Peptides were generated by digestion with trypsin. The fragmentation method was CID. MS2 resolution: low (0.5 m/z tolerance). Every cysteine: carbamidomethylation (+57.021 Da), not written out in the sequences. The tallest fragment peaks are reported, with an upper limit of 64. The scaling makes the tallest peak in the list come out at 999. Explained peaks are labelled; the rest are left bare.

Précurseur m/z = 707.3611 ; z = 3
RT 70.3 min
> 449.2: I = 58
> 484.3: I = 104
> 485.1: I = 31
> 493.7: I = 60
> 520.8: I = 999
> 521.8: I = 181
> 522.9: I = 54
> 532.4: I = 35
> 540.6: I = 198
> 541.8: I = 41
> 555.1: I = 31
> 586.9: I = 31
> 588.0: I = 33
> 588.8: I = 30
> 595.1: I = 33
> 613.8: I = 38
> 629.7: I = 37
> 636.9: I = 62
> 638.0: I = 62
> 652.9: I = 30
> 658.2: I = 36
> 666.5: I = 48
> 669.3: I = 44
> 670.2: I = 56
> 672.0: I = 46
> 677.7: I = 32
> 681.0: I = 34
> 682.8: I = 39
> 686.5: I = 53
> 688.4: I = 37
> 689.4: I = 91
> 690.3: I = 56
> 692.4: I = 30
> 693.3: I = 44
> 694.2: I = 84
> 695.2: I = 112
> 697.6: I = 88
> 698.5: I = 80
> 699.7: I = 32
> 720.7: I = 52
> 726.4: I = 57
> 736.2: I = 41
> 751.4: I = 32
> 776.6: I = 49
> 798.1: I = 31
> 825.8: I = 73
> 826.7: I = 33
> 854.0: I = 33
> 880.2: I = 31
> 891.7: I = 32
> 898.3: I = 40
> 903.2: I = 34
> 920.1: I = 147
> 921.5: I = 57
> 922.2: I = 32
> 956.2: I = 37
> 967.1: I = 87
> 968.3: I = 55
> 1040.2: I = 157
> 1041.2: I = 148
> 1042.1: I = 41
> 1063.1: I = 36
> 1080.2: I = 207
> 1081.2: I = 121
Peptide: no peptide assigned
Measured neutral mass: 2119.061 Da